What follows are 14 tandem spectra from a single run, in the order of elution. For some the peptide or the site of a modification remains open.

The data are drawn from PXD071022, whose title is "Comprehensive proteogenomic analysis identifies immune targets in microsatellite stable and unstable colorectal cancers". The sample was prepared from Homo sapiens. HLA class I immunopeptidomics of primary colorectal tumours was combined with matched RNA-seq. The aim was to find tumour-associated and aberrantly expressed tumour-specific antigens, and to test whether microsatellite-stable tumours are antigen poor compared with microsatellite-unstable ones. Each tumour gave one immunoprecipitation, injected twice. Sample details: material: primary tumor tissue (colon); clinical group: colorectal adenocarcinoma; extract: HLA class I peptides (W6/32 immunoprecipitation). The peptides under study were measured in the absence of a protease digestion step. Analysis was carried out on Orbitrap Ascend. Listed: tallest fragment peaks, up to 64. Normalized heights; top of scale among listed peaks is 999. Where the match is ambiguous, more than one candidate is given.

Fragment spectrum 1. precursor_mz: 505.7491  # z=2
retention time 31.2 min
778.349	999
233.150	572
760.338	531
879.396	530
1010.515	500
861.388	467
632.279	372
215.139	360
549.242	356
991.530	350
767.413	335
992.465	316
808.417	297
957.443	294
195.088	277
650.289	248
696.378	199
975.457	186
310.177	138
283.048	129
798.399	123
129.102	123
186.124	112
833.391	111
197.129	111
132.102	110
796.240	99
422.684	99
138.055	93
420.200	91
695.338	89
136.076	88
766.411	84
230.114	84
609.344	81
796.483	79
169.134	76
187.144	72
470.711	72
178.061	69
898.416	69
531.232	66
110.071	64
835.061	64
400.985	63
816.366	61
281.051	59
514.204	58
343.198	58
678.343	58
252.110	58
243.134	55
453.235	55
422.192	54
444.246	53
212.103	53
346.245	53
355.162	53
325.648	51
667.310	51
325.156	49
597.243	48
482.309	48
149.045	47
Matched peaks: {"y1 +L": 132.102, "y2 +T": 233.150, "b2 +GH": 195.088, "b3 +G": 252.110, "b5 +PA": 420.200, "b6 +E": 549.242, "b7 +T": 650.289, "b7++": 325.648, "b8 +Q": 778.349, "b9 +T": 879.396, "y2-H2O": 215.139, "y3-H2O": 343.198, "y4-H2O": 444.246, "y8-H2O": 798.399, "b6-H2O": 531.232, "b7-H2O": 632.279, "b8-H2O": 760.338, "b9-H2O": 861.388, "internal TQ-H2O": 212.103, "internal TQ": 230.114, "internal GPAE": 355.162, "H immonium": 110.071}
Assignment: GHGPAETQTL
Confidence in the match: secure, 99%

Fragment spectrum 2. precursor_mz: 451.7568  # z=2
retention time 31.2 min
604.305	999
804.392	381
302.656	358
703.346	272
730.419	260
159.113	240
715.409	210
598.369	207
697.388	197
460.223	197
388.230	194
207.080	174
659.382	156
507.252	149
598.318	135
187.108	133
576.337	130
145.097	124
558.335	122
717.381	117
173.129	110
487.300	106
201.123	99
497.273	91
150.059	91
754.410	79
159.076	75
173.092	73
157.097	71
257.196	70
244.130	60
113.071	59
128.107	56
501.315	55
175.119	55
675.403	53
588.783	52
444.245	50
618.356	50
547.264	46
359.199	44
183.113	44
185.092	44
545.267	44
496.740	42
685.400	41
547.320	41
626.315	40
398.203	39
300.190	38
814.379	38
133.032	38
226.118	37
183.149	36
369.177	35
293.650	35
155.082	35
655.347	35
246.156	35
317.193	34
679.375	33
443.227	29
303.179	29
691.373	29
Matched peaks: {"y1 +R": 175.119, "y3 +AG": 303.179, "y5 +AL": 487.300, "y6 +A": 558.335, "y7 +T": 659.382, "y8 +A": 730.419, "b2 +TA": 173.092, "b3 +A": 244.130, "b2-H2O": 155.082, "b3-H2O": 226.118, "b5-H2O": 398.203, "a2": 145.097}
Assignment: TAATAALAGR
Confidence in the match: secure, 99%
Probably mixed in: VTKDPGVGM [z=2] - y1 150.059, b2 201.123, y2 207.080, b4 444.245, y5 460.223, b6 598.318, b7 697.388, y7 703.346, b8 754.410, y8 804.392

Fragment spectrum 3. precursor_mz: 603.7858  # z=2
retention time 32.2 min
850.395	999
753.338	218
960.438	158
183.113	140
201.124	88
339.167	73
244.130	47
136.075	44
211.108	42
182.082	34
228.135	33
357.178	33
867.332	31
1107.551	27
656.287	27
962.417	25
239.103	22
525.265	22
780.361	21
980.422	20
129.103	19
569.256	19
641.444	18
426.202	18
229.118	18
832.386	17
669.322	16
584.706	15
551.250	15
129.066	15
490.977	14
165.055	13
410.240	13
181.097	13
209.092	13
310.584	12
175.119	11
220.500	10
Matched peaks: {"y1 +Y": 182.082, "y2 +G": 239.103, "y5 +KDS": 569.256, "y6 +S": 656.287, "y7 +P": 753.338, "y8 +P": 850.395, "b2 +EV": 229.118, "b3 +Q": 357.178, "y5-H2O": 551.250, "y8-H2O": 832.386, "y9-H2O": 960.438, "b2-H2O": 211.108, "b3-H2O": 339.167, "a2": 201.124, "internal VQ": 228.135, "internal KD": 244.130, "internal PPSK": 410.240, "internal PPSKD": 525.265, "Y immonium": 136.075}
Assignment: EVQPPSKDSGY
Confidence in the match: secure, 99%

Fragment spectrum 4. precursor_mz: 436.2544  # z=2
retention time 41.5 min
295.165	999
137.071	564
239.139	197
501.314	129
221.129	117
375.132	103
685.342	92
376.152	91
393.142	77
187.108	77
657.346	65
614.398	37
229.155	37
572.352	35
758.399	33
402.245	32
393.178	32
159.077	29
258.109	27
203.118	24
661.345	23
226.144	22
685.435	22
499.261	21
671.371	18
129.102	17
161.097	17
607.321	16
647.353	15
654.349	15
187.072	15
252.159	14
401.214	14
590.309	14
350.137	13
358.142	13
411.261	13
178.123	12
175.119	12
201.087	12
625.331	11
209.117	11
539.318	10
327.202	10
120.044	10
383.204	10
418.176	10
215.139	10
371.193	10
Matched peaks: {"y1 +R": 175.119, "y4 +GAV": 402.245, "y5 +V": 501.314, "y6 +I": 614.398, "y7 +A": 685.435, "b2 +DA": 187.072, "b3 +A": 258.109, "b4 +I": 371.193, "a2": 159.077}
Assignment: DAAIVGAVR
Confidence in the match: probable, 90%

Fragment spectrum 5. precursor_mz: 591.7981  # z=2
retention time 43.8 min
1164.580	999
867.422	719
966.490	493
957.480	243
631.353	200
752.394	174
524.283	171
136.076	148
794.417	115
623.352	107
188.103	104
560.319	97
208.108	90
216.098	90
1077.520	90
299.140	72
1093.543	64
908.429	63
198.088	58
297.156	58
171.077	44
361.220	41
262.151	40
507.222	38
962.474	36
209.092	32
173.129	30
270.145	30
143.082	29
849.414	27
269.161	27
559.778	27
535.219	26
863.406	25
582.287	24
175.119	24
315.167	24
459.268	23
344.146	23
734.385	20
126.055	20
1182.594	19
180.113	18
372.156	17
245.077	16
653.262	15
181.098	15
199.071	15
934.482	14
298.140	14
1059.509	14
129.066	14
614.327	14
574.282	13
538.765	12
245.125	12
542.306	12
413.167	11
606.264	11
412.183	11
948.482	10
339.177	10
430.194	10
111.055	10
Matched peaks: {"y4": 459.268, "y5 +T": 560.319, "y6 +A": 631.353, "y7 +Y": 794.417, "y8 +Y": 957.480, "b9": 1093.543, "y5-H2O": 542.306, "y6-NH3": 614.327, "b2-H2O": 208.108, "b2-NH3": 209.092, "b3-NH3": 372.156, "b4-NH3": 535.219, "b7-NH3": 863.406, "b8-NH3": 962.474, "b9-NH3++": 538.765, "precursor": 1182.594, "Y immonium": 136.076}
Assignment: QPYYATRVNA
Confidence in the match: secure, 99%
Probably mixed in: NTVDEVYVSR [z=2] - y1 175.119, b2 216.098, y2 262.151, b3 315.167, y3 361.220, b4 430.194, y4 524.283, y5 623.352, y6 752.394, y7 867.422, y8 966.490

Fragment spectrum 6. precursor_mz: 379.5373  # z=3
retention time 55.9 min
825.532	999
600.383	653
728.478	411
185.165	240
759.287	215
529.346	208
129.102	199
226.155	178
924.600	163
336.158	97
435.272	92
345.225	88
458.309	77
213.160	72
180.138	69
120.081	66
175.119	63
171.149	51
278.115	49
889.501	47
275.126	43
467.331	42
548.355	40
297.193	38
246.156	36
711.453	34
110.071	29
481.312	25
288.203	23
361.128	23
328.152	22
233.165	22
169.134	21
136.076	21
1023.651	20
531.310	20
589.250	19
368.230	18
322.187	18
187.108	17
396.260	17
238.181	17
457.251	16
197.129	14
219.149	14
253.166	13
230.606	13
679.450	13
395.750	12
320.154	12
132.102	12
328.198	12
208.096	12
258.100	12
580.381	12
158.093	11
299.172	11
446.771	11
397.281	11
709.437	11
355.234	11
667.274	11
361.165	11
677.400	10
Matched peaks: {"y2 +RF": 322.187, "y3 +I": 435.272, "y4 +L": 548.355, "y5 +E": 677.400, "b2 +HH": 275.126, "b4++ +AN": 230.606, "b5 +E": 589.250, "b3-H2O": 328.152, "H immonium": 110.071, "F immonium": 120.081}
Assignment: HHANELIRF
Confidence in the match: probable, 90%
Probably mixed in: IVVPKAAIVAR [z=3] - y1 175.119, b2 213.160, y2 246.156, y3 345.225, y4 458.309, y5 529.346, y6 600.383, b7 679.450, y7 728.478, y8 825.532, y9 924.600

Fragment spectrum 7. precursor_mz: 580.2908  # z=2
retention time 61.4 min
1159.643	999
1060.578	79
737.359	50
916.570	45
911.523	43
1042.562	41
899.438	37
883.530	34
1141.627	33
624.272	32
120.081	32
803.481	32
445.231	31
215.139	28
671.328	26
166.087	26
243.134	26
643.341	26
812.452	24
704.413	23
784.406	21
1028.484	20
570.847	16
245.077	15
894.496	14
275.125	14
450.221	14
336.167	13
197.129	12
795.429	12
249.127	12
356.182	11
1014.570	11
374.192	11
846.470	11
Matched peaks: {"b2 +HH": 275.125, "b3 +V": 374.192, "b4 +A": 445.231, "b6 +PE": 671.328, "b6++": 336.167, "b7 +L": 784.406, "b8 +D": 899.438, "b8++": 450.221, "b9 +E": 1028.484, "y2-H2O": 243.134, "b3-H2O": 356.182}
Assignment: HHVAPELDEL
Confidence in the match: probable, 90%

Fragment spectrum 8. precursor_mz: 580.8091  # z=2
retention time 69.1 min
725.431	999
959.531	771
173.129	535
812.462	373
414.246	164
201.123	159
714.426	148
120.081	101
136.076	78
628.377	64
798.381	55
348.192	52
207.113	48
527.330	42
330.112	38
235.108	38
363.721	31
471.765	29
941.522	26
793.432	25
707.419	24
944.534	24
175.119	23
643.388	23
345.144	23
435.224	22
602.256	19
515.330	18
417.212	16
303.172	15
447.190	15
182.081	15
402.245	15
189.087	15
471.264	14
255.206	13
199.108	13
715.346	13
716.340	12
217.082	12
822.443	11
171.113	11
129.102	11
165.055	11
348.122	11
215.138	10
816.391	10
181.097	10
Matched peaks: {"y1 +R": 175.119, "y3 +VQ": 402.245, "y4 +L": 515.330, "y5 +Q": 643.388, "y6 +A": 714.426, "y8 +MV": 944.534, "b2 +DT": 217.082, "b3 +M": 348.122, "b4 +V": 447.190, "b3-H2O": 330.112, "a2": 189.087}
Assignment: DTMVAQLVQR
Confidence in the match: probable, 90%
Probably mixed in: TVFSPTLPAAR [z=2] - b2 201.123, b3 348.192, y4 414.246, b4 435.224, y5 527.330, y6 628.377, y7 725.431, y8 812.462, y9 959.531

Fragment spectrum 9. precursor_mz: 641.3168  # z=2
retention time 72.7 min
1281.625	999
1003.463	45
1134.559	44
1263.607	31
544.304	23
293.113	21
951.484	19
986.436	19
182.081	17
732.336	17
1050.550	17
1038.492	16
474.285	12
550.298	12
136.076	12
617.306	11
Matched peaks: {"y4": 550.298, "y8": 1038.492, "b5": 617.306, "b6 +D": 732.336, "b8 +RD": 1003.463, "b8-NH3": 986.436, "precursor": 1281.625}
Assignment: SRMLEDRDLF
Confidence in the match: probable, 90%

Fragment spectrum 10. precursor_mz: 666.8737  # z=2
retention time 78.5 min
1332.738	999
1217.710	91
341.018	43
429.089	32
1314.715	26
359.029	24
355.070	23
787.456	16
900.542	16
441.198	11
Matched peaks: {"y10": 1217.710, "y6-NH3": 787.456, "y7-NH3": 900.542, "precursor": 1332.738}
Assignment: DTAQIFRVNLR
Confidence in the match: uncertain, 60%

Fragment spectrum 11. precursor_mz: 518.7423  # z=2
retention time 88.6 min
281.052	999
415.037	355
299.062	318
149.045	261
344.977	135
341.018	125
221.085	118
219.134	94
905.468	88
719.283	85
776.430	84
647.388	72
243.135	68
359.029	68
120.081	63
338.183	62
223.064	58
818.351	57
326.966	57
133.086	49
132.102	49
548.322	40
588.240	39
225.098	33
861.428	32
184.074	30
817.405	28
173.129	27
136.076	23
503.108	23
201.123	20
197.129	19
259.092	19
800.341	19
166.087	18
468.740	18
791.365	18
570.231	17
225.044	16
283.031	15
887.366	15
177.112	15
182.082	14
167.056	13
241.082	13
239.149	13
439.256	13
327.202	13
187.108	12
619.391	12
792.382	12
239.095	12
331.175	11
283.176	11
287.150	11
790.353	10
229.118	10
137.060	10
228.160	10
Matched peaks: {"y1 +L": 132.102, "y2 +S": 219.134, "b2 +SH": 225.098, "b5 +DTF": 588.240, "b6 +M": 719.283, "b7 +V": 818.351, "y2-H2O": 201.123, "b5-H2O": 570.231, "b7-H2O": 800.341, "b8-H2O": 887.366, "a7": 790.353, "F immonium": 120.081}
Assignment: SHDTFMVSL
Confidence in the match: probable, 90%

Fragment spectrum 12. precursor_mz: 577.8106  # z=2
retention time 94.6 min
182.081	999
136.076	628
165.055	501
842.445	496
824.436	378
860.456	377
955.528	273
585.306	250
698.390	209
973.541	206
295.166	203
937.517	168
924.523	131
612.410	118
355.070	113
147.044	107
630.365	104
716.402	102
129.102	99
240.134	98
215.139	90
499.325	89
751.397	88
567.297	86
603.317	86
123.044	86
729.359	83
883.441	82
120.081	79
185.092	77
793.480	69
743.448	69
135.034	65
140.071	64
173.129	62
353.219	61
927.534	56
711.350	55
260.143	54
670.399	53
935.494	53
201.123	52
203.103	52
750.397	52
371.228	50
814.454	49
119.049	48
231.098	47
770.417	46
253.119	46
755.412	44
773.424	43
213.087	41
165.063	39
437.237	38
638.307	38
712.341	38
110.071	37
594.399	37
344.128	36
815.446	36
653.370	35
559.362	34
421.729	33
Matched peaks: {"y1 +Y": 182.081, "y2 +L": 295.166, "y7": 793.480, "y8 +M": 924.523, "b2 +ET": 231.098, "b5 +MKI": 603.317, "b6 +L": 716.402, "b7 +G": 773.424, "b8 +S": 860.456, "b9 +L": 973.541, "b2-H2O": 213.087, "b3-H2O": 344.128, "b5-H2O": 585.306, "b6-H2O": 698.390, "b7-H2O": 755.412, "b8-H2O": 842.445, "b8-H2O++": 421.729, "b9-H2O": 955.528, "a2": 203.103, "internal SL-CO": 173.129, "internal SL": 201.123, "internal MK": 260.143, "internal ILGS": 371.228, "Y immonium": 136.076}
Assignment: ETMKILGSLY
Confidence in the match: secure, 99%

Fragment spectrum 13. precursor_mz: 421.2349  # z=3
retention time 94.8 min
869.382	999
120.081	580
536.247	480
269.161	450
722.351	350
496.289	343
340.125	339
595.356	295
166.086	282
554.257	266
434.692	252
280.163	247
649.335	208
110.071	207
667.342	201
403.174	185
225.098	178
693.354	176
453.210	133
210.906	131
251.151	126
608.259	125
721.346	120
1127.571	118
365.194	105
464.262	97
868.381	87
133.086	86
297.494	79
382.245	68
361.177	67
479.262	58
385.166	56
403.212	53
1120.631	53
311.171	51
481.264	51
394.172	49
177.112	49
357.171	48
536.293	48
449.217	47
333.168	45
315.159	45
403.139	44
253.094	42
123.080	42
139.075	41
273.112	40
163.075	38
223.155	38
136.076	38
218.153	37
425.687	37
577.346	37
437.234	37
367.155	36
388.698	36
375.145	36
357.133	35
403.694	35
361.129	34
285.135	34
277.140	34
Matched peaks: {"y2 +HL": 269.161, "y3 +L": 382.245, "y4 +N": 496.289, "y5 +V": 595.356, "b2 +SH": 225.098, "b3 +D": 340.125, "b4 +L": 453.210, "b5 +T": 554.257, "b6 +L": 667.342, "y2-H2O": 251.151, "y4-NH3": 479.262, "b5-H2O": 536.247, "b6-H2O": 649.335, "internal NLH": 365.194, "internal VNLH": 464.262, "H immonium": 110.071}
Assignment: SHDLTLVNLHL
Confidence in the match: secure, 99%

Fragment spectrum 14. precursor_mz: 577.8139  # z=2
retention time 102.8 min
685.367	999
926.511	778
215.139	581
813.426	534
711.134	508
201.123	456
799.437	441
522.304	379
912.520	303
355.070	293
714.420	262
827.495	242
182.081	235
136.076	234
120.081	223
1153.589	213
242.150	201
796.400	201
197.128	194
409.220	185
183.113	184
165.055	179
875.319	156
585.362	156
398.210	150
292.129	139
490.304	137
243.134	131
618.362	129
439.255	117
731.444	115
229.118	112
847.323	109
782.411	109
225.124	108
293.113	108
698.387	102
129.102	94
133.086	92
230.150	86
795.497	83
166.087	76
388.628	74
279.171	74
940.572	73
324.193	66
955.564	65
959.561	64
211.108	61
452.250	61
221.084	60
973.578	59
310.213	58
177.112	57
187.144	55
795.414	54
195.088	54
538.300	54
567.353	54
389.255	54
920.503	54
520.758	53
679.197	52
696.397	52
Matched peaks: {"y1 +F": 166.087, "y3 +SR": 409.220, "y4 +L": 522.304, "y5 +Y": 685.367, "y6 +Q": 813.426, "y7 +L": 926.511, "b2 +EV": 229.118, "y6-H2O": 795.414, "y6-NH3": 796.400, "y6-H2O++": 398.210, "b2-H2O": 211.108, "b3-H2O": 324.193, "b4-H2O": 452.250, "a2": 201.123, "F immonium": 120.081, "Y immonium": 136.076}
Assignment: EVLQYLSRF
Confidence in the match: secure, 99%